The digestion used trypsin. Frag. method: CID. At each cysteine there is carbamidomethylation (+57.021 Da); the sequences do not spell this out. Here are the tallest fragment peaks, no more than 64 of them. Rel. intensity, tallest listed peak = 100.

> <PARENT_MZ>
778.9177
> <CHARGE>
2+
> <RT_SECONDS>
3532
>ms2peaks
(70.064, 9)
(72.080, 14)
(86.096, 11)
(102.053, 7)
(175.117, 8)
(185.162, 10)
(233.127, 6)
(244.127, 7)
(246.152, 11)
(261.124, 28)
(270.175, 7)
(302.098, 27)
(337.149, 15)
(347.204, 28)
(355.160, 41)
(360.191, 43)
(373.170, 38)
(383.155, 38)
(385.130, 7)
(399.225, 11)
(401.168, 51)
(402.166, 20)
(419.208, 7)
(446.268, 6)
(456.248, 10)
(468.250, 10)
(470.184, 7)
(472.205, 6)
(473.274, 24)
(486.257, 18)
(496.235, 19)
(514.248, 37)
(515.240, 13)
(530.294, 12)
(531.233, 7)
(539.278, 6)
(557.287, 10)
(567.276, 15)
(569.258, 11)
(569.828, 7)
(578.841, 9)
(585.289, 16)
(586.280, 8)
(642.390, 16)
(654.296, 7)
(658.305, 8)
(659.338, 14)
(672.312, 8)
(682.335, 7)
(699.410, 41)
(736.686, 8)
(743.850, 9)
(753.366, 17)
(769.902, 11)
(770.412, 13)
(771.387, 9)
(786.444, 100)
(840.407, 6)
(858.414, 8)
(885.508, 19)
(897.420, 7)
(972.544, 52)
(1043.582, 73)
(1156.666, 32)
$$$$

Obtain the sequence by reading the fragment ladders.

The precursor ion at m/z 778.9177 carries charge 2+, so its neutral mass is 1555.821 Da.

y ladder from the C-terminus, baseline water + proton = 19.018:
y1 175.117: +156.099 = R
y2 246.152: +71.035 = A
y3 347.204: +101.052 = T
y4 446.268: +99.064 = V
y6 642.390: +196.122 = a gap that may be P + V (this step gives no order)
y7 699.410: +57.020 = G
y8 786.444: +87.034 = S
y9 885.508: +99.064 = V
y10 972.544: +87.036 = S
y11 1043.582: +71.038 = A
y12 1156.666: +113.084 = L/I
Remaining mass between the last y ion and MH+: 400.16 = an open gap

From the N-terminus, the b series, with one proton (1.007) as its origin:
b ion 302.098: +301.091 = a gap that may be D + W (this step gives no order)
b ion 401.168: +99.070 = V
b ion 514.248: +113.080 = L/I
b ion 585.289: +71.041 = A
b ion 672.312: +87.023 = S
b ion 771.387: +99.075 = V
b ion 858.414: +87.027 = S

What the steps support is {301.091}VLASVSG{196.122}VTAR; they leave the rest open. Leu and Ile weigh the same, so both are written L.

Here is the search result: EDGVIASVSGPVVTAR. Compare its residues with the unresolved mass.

- EDG: calculated 301.091, observed 301.091
- PV: calculated 196.121, observed 196.122
Total: 1555.821 Da calculated, 1555.821 Da from the precursor.

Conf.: almost certain
Peak labels: 70.064: Imm-P; 72.080: Imm-V; 86.096: Imm-L/I; 102.053: a(1); 175.117: y(1); 244.127: internal VSG; 246.152: y(2); 302.098: b(3); 347.204: y(3); 373.170: a(4); 383.155: b(4)-H2O; 401.168: b(4); 446.268: y(4); 486.257: a(5); 496.235: b(5)-H2O; 514.248: b(5); 557.287: a(6); 567.276: b(6)-H2O; 569.828: y(12)-H2O²⁺; 578.841: y(12)²⁺; 585.289: b(6); 642.390: y(6); 672.312: b(7); 699.410: y(7); 753.366: b(8)-H2O; 769.902: p-H2O²⁺; 770.412: p-NH3²⁺; 771.387: b(8); 786.444: y(8); 840.407: b(9)-H2O; 858.414: b(9); 885.508: y(9); 897.420: b(10)-H2O; 972.544: y(10); 1043.582: y(11); 1156.666: y(12)